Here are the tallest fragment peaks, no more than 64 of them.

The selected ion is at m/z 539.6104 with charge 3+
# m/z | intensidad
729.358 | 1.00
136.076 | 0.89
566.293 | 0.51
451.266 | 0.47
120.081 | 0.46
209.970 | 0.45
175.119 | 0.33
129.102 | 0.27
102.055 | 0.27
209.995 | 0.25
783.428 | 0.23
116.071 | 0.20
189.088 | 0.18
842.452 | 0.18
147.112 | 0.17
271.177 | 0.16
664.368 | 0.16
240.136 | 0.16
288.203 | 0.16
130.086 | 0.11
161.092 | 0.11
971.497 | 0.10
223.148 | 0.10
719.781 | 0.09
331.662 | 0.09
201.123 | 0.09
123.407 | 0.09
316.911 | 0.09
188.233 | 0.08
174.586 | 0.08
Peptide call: STVGTVTEIYDYLR
Conf.: near certain
Modified residues: none
Molecular formula: C72H113N17O25
Error: +0.0 ppm
Matched intensity: 59%
Protein's organism: Bacillus subtilis
Fragment matches: y_1 (175.12) | y_2 (288.20) | y_3 (451.27) | y_4 (566.29) | y_5 (729.36) | y_6 (842.45) | y_7 (971.50) | b_2 (189.09) | y_2-NH3 (271.18) | a_2 (161.09) | int(TV) (201.12) | imm E (102.06) | imm Y (136.08)

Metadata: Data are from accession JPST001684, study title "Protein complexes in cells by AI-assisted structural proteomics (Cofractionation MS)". Sample species: Bacillus subtilis subsp. subtilis str. 168. The sample: strain: 168. The sample was digested using trypsin. The peptides were measured on Q Exactive.